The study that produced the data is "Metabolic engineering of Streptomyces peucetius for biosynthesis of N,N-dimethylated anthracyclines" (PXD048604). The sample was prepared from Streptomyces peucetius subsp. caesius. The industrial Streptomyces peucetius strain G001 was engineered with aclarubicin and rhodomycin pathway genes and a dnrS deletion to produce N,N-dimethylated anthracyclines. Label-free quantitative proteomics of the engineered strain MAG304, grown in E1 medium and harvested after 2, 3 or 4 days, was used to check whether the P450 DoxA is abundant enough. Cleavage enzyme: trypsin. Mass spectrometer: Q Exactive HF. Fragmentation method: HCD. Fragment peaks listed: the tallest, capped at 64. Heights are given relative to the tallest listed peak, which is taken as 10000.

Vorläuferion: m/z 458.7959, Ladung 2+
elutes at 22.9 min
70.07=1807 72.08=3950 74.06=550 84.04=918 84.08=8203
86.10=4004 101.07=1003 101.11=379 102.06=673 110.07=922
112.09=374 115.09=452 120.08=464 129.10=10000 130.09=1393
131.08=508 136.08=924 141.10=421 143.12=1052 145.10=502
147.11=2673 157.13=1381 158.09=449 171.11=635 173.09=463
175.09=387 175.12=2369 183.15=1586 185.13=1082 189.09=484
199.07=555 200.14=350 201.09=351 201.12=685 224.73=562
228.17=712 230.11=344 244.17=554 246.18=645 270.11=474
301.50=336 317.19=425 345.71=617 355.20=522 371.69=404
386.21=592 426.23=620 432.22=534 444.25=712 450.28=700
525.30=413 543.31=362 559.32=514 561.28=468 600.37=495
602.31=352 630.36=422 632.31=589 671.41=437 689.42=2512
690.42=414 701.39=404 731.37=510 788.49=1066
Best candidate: KVSATIAVK (high, 99%)
Chemical formula: C41H77N11O12; Monoisotopic mass: 915.5753 Da; Explained intensity: 54%; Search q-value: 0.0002; Protein: VOC family protein (OGH68_31255, A0ABY6IER7); Position in protein: 61-69; Measured neutral mass: 915.577 Da
Fragment ions:
147.11,y1 +K
246.18,y2 +V
689.42,y7
788.49,y8 +V
228.17,b2 +KV
600.37,b6
671.41,b7 +A
129.10,y1-H2O
130.09,y1-NH3
101.11,a1
450.28,precursor-NH3^2+
72.08,imm. V
74.06,imm. T
84.08,imm. K-NH3
86.10,imm. L/I